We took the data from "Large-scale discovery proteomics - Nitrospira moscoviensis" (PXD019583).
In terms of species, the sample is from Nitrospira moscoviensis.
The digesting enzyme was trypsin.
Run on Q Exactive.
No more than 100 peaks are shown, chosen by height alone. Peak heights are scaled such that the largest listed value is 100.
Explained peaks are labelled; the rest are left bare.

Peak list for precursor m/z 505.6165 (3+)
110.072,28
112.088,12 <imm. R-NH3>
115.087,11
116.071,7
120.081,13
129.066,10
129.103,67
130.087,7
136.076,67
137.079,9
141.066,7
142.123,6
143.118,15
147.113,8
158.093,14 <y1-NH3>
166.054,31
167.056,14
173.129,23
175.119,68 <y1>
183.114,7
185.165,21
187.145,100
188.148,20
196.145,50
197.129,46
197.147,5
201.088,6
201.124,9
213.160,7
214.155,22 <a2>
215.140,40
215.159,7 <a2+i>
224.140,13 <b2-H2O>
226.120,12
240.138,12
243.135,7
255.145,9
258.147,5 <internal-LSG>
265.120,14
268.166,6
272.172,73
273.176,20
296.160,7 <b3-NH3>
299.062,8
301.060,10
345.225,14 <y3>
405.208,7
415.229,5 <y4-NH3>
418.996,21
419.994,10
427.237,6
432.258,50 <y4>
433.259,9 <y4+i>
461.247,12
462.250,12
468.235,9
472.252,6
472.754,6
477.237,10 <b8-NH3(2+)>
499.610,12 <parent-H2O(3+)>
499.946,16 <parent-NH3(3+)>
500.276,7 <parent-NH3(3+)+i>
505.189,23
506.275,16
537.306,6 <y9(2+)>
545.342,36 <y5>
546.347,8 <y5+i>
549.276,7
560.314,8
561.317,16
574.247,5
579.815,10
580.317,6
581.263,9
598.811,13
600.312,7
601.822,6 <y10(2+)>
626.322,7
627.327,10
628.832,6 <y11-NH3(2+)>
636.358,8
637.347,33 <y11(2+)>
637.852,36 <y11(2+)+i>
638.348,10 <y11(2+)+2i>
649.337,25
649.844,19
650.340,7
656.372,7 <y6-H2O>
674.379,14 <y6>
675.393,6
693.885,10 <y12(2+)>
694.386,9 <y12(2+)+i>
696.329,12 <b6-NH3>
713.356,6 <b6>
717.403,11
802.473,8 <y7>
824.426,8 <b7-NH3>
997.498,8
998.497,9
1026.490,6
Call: QLAERDKELSGLR (prob. 0.99)
Mods: none; Error: +4.2 ppm; Intensity explained: 30%; Bonds covered: 10 of 12; Source protein: Putative Outer membrane protein, OmpA/MotB family (NITMOv2_0198, A0A0K2G6R5); Protein positions: 247-259; Organism: Nitrospira moscoviensis; Order not shown by the fragments: R5-D6, G11-L12